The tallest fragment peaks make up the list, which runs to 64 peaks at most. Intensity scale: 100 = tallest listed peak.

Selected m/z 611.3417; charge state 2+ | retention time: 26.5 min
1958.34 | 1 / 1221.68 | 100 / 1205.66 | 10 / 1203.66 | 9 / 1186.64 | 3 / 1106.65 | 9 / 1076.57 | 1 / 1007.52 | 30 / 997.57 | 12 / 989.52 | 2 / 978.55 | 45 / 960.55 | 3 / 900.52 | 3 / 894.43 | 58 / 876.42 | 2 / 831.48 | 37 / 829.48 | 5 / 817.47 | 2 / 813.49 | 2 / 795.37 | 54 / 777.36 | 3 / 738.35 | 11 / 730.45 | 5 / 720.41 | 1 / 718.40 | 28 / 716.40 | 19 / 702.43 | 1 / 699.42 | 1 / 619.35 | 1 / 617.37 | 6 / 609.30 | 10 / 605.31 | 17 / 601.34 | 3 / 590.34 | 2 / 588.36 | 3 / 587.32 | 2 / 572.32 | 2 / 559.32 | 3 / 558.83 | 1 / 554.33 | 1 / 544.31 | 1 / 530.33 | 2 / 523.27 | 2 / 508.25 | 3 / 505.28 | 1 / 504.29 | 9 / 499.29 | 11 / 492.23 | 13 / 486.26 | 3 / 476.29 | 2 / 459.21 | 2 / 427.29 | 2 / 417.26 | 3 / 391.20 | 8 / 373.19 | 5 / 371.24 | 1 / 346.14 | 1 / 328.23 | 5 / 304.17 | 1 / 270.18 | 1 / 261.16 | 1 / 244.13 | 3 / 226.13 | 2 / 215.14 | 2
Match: DKFLLLTEDK
ID confidence: very high, 99%
Also possible: nothing close
Modifications: none | Elemental formula: C56H92N12O18 | Precursor error: +2.9 ppm | Matched intensity: 44% | Backbone bonds with an ion: 7 of 9 | Order not shown by the fragments: T7-E8, D9-K10
Peak annotations: parent at 1221.68 | y8 at 978.55 | y6 at 718.40 | y5 at 605.31 | y4 at 492.23 | y9 at 1106.65 | b4 at 504.29 | b3 at 391.20 | b5 at 617.37 | b6 at 730.45 | b3-H2O at 373.19 | internal LLT at 328.23 | b8 at 960.55 | b2 at 244.13 | internal LTED at 459.21 | b7-H2O at 813.49

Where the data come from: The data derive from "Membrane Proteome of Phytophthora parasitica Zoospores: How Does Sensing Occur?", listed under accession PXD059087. The origin of the sample is Phytophthora nicotianae. Sample conditions: material: zoospore flagella membrane fraction; time: zoospore stage; medium: V8 liquid medium, then 2% water agar for 7 days, zoospores released in water; extract: membrane-enriched (Mem-PER), SDS-PAGE gel band in-gel tryptic digest. The digestion used trypsin. Spectra were acquired on timsTOF Pro.